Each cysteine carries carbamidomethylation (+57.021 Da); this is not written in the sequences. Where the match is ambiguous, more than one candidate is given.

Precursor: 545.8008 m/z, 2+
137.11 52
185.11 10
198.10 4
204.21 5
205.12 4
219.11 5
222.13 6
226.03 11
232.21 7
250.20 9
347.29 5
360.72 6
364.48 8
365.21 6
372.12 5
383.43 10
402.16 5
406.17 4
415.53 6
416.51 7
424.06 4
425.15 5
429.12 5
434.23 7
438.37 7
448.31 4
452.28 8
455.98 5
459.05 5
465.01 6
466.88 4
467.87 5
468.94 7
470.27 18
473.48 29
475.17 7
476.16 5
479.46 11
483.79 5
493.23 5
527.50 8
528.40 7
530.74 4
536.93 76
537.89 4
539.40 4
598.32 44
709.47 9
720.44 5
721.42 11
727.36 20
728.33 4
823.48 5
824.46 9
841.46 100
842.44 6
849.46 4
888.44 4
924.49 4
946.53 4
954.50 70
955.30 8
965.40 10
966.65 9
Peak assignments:
* 185.11 = y1
* 383.43 = y3
* 470.27 = y4
* 598.32 = y5
* 727.36 = y6
* 364.48 = y6 2+
* 841.46 = y7
* 954.50 = y8
* 250.20 = b2
* 493.23 = b4
* 365.21 = y3-H2O
* 452.28 = y4-H2O
* 823.48 = y7-H2O
* 824.46 = y7-NH3
* 232.21 = b2-H2O
* 347.29 = b3-NH3
* 888.44 = b8-H2O
* 222.13 = a2
* 536.93 = precursor-H2O 2+
* 728.33 = y6 M+1
* 842.44 = y7 M+1
Proposed sequence: K(+8)LNEQSPTR(+10)
Confidence in the match: secure, 99%
Mods: a heavy SILAC label on K1 and a heavy SILAC label on R9; Calculated mass: 1089.5897 Da; Error: -2.5 ppm; Matched intensity: 57%; Bond coverage: 7 of 8; Source protein: Vesicle-trafficking protein SEC22b (SEC22B, O75396); Residues: 43-51; Species: Homo sapiens; Order taken from the database: P7-T8

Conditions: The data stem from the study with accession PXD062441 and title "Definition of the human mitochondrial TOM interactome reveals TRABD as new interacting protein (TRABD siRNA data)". Material from Homo sapiens was analysed. Sample details: strain: HEK293 Flp-In T-REx; material: whole cell lysate; medium: SILAC DMEM high glucose with 10% dialyzed FBS; time: 72 h after siRNA transfection; silac mix: TRABD siRNA versus non-targeting siRNA. Enzyme used for proteolysis: trypsin. Setup: Orbitrap Ascend, HCD. The fragment scans are low resolution (about ±0.5 m/z).